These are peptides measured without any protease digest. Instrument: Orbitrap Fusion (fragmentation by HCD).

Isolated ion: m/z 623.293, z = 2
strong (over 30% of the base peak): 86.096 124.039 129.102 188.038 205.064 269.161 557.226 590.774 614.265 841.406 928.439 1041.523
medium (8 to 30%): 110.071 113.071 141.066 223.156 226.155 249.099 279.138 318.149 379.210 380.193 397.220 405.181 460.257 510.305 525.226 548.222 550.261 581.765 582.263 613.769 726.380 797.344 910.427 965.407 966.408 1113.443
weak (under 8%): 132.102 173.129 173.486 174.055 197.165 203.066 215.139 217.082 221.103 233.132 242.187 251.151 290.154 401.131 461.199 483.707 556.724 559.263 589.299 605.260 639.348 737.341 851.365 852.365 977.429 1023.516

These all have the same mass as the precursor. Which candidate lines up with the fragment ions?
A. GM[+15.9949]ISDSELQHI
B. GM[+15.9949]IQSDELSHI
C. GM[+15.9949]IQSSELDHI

Answer: A
b and y ions that find a matching peak: 13 for A, 7 for B and 7 for C.

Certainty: 0.99
Peak assignments:
132.102 → y1
269.161 → y2
397.220 → y3
510.305 → y4
639.348 → y5
726.380 → y6
841.406 → y7
928.439 → y8
1041.523 → y9
205.064 → b2
318.149 → b3
405.181 → b4
977.429 → b9
251.151 → y2-18
379.210 → y3-18
380.193 → y3-17
910.427 → y8-18
1023.516 → y9-18
141.066 → b2-64
290.154 → a3
203.066 → int(SD)
217.082 → int(SE)
86.096 → immonium L/I
110.071 → immonium H